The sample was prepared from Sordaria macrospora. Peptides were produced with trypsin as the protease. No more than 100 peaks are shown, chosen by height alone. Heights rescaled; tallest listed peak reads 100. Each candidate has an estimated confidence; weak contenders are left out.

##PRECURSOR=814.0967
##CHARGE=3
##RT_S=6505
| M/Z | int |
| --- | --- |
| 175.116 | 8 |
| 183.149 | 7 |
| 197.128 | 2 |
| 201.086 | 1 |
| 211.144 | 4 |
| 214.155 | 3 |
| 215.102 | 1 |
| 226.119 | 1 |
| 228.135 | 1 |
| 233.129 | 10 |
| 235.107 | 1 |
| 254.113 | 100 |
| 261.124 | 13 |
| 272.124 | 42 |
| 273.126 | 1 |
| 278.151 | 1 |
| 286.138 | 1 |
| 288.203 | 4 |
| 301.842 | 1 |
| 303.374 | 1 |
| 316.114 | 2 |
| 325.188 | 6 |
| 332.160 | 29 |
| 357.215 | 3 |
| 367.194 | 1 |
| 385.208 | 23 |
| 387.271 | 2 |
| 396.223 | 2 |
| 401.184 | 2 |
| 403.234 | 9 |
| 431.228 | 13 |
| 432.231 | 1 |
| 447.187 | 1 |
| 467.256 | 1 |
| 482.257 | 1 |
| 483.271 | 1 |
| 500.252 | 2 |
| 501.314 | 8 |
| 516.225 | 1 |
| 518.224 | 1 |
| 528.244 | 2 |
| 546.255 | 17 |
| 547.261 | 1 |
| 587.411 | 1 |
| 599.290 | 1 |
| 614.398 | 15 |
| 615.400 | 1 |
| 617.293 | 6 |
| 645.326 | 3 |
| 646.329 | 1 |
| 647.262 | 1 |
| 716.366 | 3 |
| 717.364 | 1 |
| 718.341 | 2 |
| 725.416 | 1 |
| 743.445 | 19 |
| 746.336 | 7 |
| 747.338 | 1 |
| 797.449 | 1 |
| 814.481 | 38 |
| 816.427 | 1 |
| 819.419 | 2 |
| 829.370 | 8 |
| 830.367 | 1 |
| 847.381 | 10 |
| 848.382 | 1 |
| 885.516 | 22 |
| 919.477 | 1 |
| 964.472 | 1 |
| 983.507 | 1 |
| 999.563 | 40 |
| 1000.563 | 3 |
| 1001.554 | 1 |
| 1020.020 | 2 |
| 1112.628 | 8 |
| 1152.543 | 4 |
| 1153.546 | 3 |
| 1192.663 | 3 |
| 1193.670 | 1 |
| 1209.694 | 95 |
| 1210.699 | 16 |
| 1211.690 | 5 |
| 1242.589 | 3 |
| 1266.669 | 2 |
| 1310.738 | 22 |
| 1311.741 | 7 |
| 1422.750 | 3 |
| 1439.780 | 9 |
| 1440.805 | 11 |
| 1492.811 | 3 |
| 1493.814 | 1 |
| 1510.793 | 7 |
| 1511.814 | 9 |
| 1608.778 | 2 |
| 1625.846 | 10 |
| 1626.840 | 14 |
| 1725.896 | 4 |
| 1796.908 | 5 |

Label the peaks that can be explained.
y(1) +R = 175.116; y(2) +L = 288.203; y(3) +V = 387.271; y(4) +N = 501.314; y(5) +L = 614.398; y(6) +E = 743.445; y(8) +AA = 885.516; y(9) +N = 999.563; y(10) +L = 1112.628; y(11) +P = 1209.694; y(12) +T = 1310.738; y(13) +E = 1439.780; y(15) +DA = 1625.846; b(2) +[+42.0106]-TQ = 272.124; b(3) +L = 385.208; b(4) +P = 482.257; b(5) +Y = 645.326; b(6) +A = 716.366; y(7)-NH3 = 797.449; y(11)-NH3 = 1192.663; y(13)-NH3 = 1422.750; y(14)-H2O = 1492.811; y(19)-NH3++ = 1020.020; b(2)-H2O = 254.113; b(3)-H2O = 367.194; b(15)-H2O = 1608.778; a(3) = 357.215; internal LP-CO = 183.149; internal AE = 201.086; internal LP = 211.144; internal VD = 215.102; internal LN = 228.135; internal PY-CO = 233.129; internal YA = 235.107; internal PY = 261.124; internal AVD = 286.138; internal DAE = 316.114; internal PLN = 325.188; internal PYA = 332.160; internal PLNA = 396.223; internal PYAV = 431.228; internal PYAVD = 546.255; internal PYAVDA = 617.293; b(2) isotope = 273.126; internal PYAV isotope = 432.231; internal PYAVD isotope = 547.261; y(5) isotope = 615.400; b(5) isotope = 646.329; b(6) isotope = 717.364; y(9) isotope = 1000.563; y(11)-NH3 isotope = 1193.670; y(11) isotope = 1210.699; y(12) isotope = 1311.741; y(14)-H2O isotope = 1493.814; y(15) isotope = 1626.840

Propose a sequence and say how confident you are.
[+42.0106]-TQLPYAVDAETPLNAAELNVLR (firm, 99%)

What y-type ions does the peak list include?
y1, y2, y3, y4, y5, y6, y8, y9, y10, y11, y12, y13 and y15.

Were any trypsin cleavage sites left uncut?
Missed cleavages: none.

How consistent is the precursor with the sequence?
theoretical_mz=814.0955; error=+1.5 ppm.